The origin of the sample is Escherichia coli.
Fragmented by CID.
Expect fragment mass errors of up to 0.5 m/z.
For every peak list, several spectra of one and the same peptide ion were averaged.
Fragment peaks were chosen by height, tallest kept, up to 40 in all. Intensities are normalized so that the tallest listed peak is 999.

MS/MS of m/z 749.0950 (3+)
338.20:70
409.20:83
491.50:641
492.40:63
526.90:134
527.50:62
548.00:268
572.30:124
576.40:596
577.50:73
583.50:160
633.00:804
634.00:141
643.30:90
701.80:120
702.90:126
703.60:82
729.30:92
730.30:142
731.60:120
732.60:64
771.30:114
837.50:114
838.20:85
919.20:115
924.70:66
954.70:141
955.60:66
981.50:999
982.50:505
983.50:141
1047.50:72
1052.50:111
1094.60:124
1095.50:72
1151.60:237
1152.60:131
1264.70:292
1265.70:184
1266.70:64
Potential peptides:
- LVVLNRDELVIPIQAYAYR [very likely]
PTMs: none | Elemental formula: C104H169N27O28 | Matched intensity: 77% | Cleavages seen: 8 of 18 | Source protein: HTH-type transcriptional regulator YjiE (yjiE, P39376) | Protein positions: 261-279 | Species: Escherichia coli
Peak annotations:
338.20:70 "y2"
409.20:83 "y3"
491.50:641 "y8^2"
492.40:63 "?"
526.90:134 "b9^2"
527.50:62 "?"
548.00:268 "y9^2"
572.30:124 "y4"
576.40:596 "b10^2"
577.50:73 "?"
583.50:160 "?"
633.00:804 "b11^2"
634.00:141 "?"
643.30:90 "y5"
701.80:120 "?"
702.90:126 "?"
703.60:82 "?"
729.30:92 "?"
730.30:142 "?"
731.60:120 "?"
732.60:64 "?"
771.30:114 "y6"
837.50:114 "b15^2"
838.20:85 "?"
919.20:115 "b16^2"
924.70:66 "?"
954.70:141 "b17^2"
955.60:66 "?"
981.50:999 "y8"
982.50:505 "y8 13C"
983.50:141 "?"
1047.50:72 "?"
1052.50:111 "b9"
1094.60:124 "y9"
1095.50:72 "y9 13C"
1151.60:237 "b10"
1152.60:131 "b10 13C"
1264.70:292 "b11"
1265.70:184 "b11 13C"
1266.70:64 "?"